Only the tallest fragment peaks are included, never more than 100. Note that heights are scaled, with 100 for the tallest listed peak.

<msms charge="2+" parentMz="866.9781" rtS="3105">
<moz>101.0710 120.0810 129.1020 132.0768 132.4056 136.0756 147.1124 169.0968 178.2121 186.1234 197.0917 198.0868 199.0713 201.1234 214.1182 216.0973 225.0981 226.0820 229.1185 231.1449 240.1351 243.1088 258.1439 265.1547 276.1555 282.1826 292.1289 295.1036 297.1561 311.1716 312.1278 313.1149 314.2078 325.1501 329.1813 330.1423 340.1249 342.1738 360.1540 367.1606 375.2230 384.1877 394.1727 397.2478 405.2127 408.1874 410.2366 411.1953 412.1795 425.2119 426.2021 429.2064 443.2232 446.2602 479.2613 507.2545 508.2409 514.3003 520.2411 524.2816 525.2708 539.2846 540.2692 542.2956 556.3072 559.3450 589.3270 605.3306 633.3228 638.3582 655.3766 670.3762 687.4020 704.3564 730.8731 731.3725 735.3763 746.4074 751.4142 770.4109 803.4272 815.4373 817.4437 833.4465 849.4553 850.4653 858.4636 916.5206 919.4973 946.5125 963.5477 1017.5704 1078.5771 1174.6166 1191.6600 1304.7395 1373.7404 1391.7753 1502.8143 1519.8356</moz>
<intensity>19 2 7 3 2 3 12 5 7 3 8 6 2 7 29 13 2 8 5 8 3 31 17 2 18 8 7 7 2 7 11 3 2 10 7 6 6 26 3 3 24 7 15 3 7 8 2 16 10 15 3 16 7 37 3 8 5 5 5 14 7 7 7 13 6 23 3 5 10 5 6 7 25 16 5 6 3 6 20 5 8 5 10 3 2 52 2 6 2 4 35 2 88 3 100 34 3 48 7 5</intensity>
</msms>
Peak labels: 147.1124 = y(1)+, 276.1555 = y(2)+, 375.2230 = y(3)+, 446.2602 = y(4)+, 559.3450 = y(5)+, 687.4020 = y(6)+, 850.4653 = y(7)+, 963.5477 = y(8)+, 1078.5771 = y(9)+, 1191.6600 = y(10)+, 1304.7395 = y(11)+, 1391.7753 = y(12)+, 1519.8356 = y(13)+, 817.4437 = y(14)++, 214.1182 = b(2)+, 342.1738 = b(3)+, 429.2064 = b(4)+, 542.2956 = b(5)+, 655.3766 = b(6)+, 1174.6166 = b(10)+, 129.1020 = y(1)-H2O+, 258.1439 = y(2)-H2O+, 670.3762 = y(6)-NH3+, 833.4465 = y(7)-NH3+, 1502.8143 = y(13)-NH3+, 751.4142 = y(13)-H2O++, 197.0917 = b(2)-NH3+, 325.1501 = b(3)-NH3+, 411.1953 = b(4)-H2O+, 412.1795 = b(4)-NH3+, 524.2816 = b(5)-H2O+, 525.2708 = b(5)-NH3+, 186.1234 = a(2)+, 514.3003 = a(5)+, 858.4636 = precursor-NH3++, 198.0868 = int. QS-H2O, 201.1234 = int. SL, 216.0973 = int. QS, 229.1185 = int. LD, 243.1088 = int. NQ, 292.1289 = int. YQ, 311.1716 = int. QSL-H2O, 312.1278 = int. NQS-H2O, 314.2078 = int. SLL, 329.1813 = int. QSL, 330.1423 = int. NQS, 405.2127 = int. LYQ, 443.2232 = int. NQSL, 520.2411 = int. DLYQ, 101.0710 = immonium Q, 136.0756 = immonium Y
Sequence: VNQSLLDLYQLAVEK (very strong, 99%)
Modifications: none; Molecular formula: C78H129N19O25; Precursor error: +0.5 ppm; Matched intensity: 77%; Cleavages seen: 14 of 14; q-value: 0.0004; Precursor neutral mass: 1731.942 Da; Residues whose order the peaks leave open: none

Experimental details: Peptides were fragmented with HCD and the spectra were recorded on Orbitrap Fusion ETD. No biological sample was used; the peptides were synthesised.